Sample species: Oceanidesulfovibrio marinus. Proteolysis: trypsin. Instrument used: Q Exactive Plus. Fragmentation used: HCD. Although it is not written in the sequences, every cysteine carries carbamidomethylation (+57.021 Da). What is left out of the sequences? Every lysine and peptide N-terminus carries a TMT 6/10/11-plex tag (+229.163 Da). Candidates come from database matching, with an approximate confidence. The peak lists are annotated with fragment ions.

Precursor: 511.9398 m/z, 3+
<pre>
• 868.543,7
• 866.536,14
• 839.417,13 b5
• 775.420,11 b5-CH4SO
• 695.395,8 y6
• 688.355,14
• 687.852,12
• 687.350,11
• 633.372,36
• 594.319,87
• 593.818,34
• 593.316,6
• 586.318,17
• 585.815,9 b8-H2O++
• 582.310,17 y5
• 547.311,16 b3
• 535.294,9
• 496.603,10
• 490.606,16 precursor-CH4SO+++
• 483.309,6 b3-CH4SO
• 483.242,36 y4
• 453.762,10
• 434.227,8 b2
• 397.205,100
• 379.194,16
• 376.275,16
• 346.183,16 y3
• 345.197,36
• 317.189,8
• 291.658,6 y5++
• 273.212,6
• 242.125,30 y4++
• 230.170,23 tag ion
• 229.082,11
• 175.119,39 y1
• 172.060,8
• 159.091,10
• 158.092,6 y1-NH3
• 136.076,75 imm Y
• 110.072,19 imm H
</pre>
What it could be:
1) GM(+15.99)LYELVHGNR, probability 0.99
Mods: oxidation on M2
Formula: C64[13C]4H109N18[15N]O19S
Precursor mass error: +0.2 ppm
Matched intensity: 43%
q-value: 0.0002
Protein match: ABC transporter ATP-binding protein (DQK91_04925, A0A6P1ZK92)
Protein positions: 829-839
Measured neutral mass: 1532.798 Da
Order taken from the database: G1-M2, Y4-E5, G9-N10